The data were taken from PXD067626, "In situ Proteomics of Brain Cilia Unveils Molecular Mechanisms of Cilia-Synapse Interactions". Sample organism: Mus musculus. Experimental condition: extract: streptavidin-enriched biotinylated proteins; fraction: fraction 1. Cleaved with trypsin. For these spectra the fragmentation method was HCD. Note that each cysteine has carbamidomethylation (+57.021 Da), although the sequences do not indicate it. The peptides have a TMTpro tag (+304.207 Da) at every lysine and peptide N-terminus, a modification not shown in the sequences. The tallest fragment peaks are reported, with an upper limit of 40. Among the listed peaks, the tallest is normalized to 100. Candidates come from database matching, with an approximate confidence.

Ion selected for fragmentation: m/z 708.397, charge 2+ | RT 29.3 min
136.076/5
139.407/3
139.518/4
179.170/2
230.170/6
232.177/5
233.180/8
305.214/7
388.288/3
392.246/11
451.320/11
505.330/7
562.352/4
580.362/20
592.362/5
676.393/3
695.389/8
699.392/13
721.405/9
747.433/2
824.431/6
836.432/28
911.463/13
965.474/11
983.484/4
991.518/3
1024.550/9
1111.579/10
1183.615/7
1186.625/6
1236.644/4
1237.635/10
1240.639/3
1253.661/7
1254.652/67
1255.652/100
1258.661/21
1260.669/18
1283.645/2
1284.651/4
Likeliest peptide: SLSEDEK [secure, 99%]
PTMs: only the fixed ones
Molecular formula: C48[13C]14H104N10[15N]4O22
Monoisotopic mass: 1414.7801 Da
Intensity explained: 35%
Bond coverage: 6 of 6
Protein: E3 ubiquitin-protein ligase HECTD1 (Hectd1, Q69ZR2)
Order not shown by the fragments: none
Fragment matches: 451.320 (y(1)), 580.362 (y(2)), 695.389 (y(3)), 824.431 (y(4)), 911.463 (y(5)), 1024.550 (y(6)), 392.246 (b(1)), 505.330 (b(2)), 592.362 (b(3)), 721.405 (b(4)), 836.432 (b(5)), 965.474 (b(6)), 562.352 (y(2)-H2O), 699.392 (precursor-H2O^2), 305.214 (tag ion)